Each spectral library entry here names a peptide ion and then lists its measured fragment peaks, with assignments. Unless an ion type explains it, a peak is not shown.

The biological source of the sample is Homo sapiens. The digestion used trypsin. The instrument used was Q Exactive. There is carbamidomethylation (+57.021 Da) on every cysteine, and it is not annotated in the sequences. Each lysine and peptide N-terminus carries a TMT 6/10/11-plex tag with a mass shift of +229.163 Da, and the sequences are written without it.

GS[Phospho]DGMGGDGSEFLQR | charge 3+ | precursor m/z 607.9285
(120.081,0.361) = imm(F)
(158.092,0.238) = y1-NH3
(175.119,0.780) = y1
(230.077,0.172) = int GGD
(230.170,0.987) = intact tag
(286.150,0.301) = y2-NH3
(287.191,0.122) = b1
(303.177,0.267) = y2
(356.212,0.204) = b2-H3PO4
(416.260,0.350) = y3
(471.240,0.528) = b3-H3PO4
(528.260,1.000) = b4-H3PO4
(563.329,0.648) = y4
(569.214,0.307) = b3
(626.237,0.907) = b4
(659.302,0.172) = b5-H3PO4
(674.362,0.112) = y5-H2O
(692.369,0.279) = y5
(729.283,0.151) = a5
(757.277,0.117) = b5
(779.402,0.206) = y6
(836.425,0.449) = y7
Estimated confidence: 99%